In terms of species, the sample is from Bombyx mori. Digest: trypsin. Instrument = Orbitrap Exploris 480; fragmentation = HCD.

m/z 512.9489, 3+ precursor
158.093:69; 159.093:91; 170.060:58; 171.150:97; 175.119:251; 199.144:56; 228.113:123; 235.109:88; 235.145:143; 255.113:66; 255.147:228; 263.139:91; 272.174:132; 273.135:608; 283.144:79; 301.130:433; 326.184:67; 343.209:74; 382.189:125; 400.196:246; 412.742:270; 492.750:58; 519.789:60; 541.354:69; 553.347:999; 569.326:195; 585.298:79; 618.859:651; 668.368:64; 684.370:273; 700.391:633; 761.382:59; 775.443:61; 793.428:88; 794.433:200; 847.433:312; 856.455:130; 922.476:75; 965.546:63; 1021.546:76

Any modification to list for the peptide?
Negative.

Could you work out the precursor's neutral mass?
In daltons, 1535.825, from (m/z − 1.00728) × 3.

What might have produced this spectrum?
HYVVVDRDPIAPR - 99%

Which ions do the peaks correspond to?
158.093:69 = y1-NH3; 159.093:91 = ?; 170.060:58 = ?; 171.150:97 = VV-CO internal; 175.119:251 = y1; 199.144:56 = VV internal; 228.113:123 = ?; 235.109:88 = ?; 235.145:143 = YV-CO internal; 255.113:66 = ?; 255.147:228 = y2-NH3; 263.139:91 = YV internal; 272.174:132 = y2; 273.135:608 = a2; 283.144:79 = ?; 301.130:433 = b2; 326.184:67 = y3-NH3; 343.209:74 = y3; 382.189:125 = b3-H2O; 400.196:246 = b3; 412.742:270 = y7^2; 492.750:58 = b8^2; 519.789:60 = y9^2; 541.354:69 = ?; 553.347:999 = y5; 569.326:195 = y10^2; 585.298:79 = ?; 618.859:651 = y11^2; 668.368:64 = y6; 684.370:273 = ?; 700.391:633 = y12^2; 761.382:59 = ?; 775.443:61 = ?; 793.428:88 = ?; 794.433:200 = ?; 847.433:312 = ?; 856.455:130 = ?; 922.476:75 = y8-NH3; 965.546:63 = ?; 1021.546:76 = y9-NH3

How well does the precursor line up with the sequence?
The error is +2.6 ppm relative to the theoretical m/z of 512.9476.

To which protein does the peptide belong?
Uncharacterized protein (100216499, B7U2V3), residues 25 to 37.

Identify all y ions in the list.
y1, y2, y3, y5, y6, y7, y9, y10, y11 and y12.